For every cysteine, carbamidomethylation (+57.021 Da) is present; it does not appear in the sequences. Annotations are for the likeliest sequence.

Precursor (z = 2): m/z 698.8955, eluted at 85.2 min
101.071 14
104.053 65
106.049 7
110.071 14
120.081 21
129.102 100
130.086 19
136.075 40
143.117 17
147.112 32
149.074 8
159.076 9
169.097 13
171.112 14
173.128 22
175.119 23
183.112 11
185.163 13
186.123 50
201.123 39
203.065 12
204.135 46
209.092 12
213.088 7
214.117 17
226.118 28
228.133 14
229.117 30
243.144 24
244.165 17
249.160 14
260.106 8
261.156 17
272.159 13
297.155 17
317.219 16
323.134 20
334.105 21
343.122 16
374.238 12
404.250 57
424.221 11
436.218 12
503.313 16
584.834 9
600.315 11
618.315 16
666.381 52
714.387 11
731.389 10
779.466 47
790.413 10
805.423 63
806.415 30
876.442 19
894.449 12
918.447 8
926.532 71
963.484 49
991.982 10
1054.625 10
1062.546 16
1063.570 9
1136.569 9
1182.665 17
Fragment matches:
147.112	y_1
204.135	y_2
317.219	y_3
404.250	y_4
503.313	y_5
666.381	y_6
779.466	y_7
926.532	y_8
1054.625	y_9
584.834	y_10^2
229.117	b_2
618.315	b_5
129.102	y_1-H2O
130.086	y_1-NH3
186.123	y_2-H2O
600.315	b_5-H2O
714.387	b_6-NH3
1062.546	b_9-H2O
201.123	a_2
424.221	int. FIY
120.081	Imm-F
136.075	Imm-Y
Best hit: LDNKFIYVSLGK
Match probability: 99%
Could also be: -
PTMs: none | Chemical formula: C66H105N15O18 | Theoretical neutral mass: 1395.7762 Da | Error: +0.2 ppm | Share of listed intensity explained: 49% | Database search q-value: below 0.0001 | Protein match: Transcription termination/antitermination protein NusA (nusA, A0ABM5LWM3) | Species: Bacillus atrophaeus | Residues whose order the peaks leave open: L1-D2

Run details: Species of origin: Bacillus atrophaeus ATCC 9372. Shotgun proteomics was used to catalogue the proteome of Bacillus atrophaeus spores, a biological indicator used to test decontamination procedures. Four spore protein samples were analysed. Sample details: strain: ATCC 9372; material: spores; extract: SDS-PAGE single band, trypsin digest. Protease used: trypsin. The experiment used Q Exactive HF as its mass spectrometer.